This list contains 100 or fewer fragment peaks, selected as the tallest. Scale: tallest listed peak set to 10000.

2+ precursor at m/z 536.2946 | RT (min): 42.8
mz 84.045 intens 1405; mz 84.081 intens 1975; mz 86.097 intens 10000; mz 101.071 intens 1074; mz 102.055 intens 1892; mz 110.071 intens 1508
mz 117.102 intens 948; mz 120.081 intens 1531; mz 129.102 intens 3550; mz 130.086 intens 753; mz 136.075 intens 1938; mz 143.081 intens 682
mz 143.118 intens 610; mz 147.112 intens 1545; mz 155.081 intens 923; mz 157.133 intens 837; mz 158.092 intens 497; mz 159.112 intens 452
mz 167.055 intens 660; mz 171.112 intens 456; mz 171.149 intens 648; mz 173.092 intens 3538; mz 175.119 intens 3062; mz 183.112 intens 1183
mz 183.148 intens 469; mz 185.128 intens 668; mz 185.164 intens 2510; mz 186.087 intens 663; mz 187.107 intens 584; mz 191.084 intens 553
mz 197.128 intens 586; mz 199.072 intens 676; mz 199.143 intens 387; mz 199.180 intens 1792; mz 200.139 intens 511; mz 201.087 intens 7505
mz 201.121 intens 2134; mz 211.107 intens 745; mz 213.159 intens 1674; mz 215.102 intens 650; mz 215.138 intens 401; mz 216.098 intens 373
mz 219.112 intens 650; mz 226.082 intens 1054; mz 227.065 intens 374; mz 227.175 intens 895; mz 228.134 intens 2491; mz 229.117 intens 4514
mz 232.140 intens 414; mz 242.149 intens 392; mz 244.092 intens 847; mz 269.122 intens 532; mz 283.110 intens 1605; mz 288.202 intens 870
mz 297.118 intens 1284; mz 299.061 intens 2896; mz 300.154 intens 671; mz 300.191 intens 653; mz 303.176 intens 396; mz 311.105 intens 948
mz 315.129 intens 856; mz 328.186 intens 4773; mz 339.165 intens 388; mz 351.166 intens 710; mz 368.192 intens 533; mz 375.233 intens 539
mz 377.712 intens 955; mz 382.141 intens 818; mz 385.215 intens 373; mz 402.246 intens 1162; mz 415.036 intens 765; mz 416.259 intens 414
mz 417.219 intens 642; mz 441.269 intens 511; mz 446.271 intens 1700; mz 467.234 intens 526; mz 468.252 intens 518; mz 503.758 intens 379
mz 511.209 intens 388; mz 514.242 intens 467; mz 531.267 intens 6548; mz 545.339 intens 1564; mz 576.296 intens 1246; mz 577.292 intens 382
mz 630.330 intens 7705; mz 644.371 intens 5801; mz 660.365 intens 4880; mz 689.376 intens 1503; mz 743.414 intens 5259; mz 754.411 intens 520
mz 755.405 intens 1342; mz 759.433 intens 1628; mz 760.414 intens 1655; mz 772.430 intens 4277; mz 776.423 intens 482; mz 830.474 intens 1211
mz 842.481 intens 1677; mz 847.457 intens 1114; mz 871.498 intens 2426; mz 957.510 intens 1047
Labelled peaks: y(1)+ = 175.119, y(2)+ = 288.202, y(3)+ = 402.246, y(5)+ = 644.371, y(6)+ = 772.430, y(7)+ = 871.498, b(2)+ = 201.087, b(3)+ = 300.154, y(1)-NH3+ = 158.092, y(3)-NH3+ = 385.215, y(6)-NH3+ = 755.405, y(6)-H2O++ = 377.712, a(2)+ = 173.092, imm E-H2O = 84.045, imm L/I = 86.097, imm Q = 101.071, imm E = 102.055
Candidate: AEVQLENLR (99%)
PTMs: none | Formula: C45H78N14O16 | Mass error: +2.4 ppm | Backbone bonds with an ion: 6 of 8 | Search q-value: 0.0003
Probable co-eluting peptide: M[Oxidation]YAIC[Carbamidomethyl]GAIR, 2+, precursor 535.76. Ions: b(2)+ = 311.105, b(3)+ = 382.141, y(4)+ = 416.259, y(6)+ = 689.376, y(7)+ = 760.414

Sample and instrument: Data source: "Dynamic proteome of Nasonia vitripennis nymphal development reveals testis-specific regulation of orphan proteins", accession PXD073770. Sample source (organism): Nasonia vitripennis. Digested with trypsin. MS/MS acquired on Q Exactive HF.